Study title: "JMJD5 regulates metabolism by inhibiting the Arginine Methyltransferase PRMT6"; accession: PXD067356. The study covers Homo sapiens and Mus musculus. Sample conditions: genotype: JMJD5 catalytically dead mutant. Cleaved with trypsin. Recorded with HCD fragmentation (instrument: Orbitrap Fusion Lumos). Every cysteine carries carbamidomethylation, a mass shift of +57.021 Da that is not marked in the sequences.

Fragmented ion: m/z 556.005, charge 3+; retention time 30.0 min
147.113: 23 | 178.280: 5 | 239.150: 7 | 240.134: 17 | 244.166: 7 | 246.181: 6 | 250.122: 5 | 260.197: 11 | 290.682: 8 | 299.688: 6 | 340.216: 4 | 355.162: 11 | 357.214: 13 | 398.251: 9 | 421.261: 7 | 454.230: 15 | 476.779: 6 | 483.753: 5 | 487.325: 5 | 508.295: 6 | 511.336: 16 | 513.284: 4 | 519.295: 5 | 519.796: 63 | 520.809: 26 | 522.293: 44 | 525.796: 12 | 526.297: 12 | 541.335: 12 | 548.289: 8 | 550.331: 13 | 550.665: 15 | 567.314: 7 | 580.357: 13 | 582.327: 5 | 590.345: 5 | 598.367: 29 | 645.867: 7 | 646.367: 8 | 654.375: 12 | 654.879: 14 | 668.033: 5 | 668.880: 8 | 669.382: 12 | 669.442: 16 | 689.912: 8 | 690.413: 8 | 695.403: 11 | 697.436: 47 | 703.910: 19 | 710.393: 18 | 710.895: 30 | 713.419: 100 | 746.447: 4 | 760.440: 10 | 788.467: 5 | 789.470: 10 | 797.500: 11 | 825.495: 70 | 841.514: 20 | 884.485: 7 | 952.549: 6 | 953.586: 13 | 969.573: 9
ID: RLQLSVQKPEQVIK
Probability correct: 0.99
Formula: C74H132N22O21
Theoretical neutral mass: 1664.9937 Da
Cleavages seen: 10 of 13
Protein match: Mediator of RNA polymerase II transcription subunit 28 (MED28, Q9H204)
Residues: 99-112
Protein's organism: Homo sapiens
Stretches of unproven order: R1-Q3, P9-E10
Peak annotations: 147.113 y1 | 244.166 y4^2 | 260.197 y2 | 290.682 b5-H2O^2 | 299.688 b5^2 | 340.216 b6-H2O^2 | 355.162 int(PEQ) | 357.214 y6^2 | 398.251 b3 | 421.261 y7^2 | 454.230 int(PEQV) | 476.779 y8-NH3^2 | 487.325 y4 | 511.336 b4 | 550.331 parent-NH3^3 | 550.665 parent-NH3^3 iso1 | 567.314 int(PEQVI) | 580.357 b5-H2O | 590.345 b10^2 | 598.367 b5 | 645.867 b11-NH3^2 | 646.367 b11-NH3^2 iso1 | 654.375 b11^2 | 654.879 b11^2 iso1 | 669.442 a6 | 689.912 y12-H2O^2 | 690.413 y12-H2O^2 iso1 | 695.403 y6-H2O | 697.436 b6 | 703.910 b12^2 | 713.419 y6 | 746.447 y13-H2O^2 | 797.500 a7 | 825.495 b7 | 841.514 y7 | 952.549 y8-NH3 | 953.586 b8 | 969.573 y8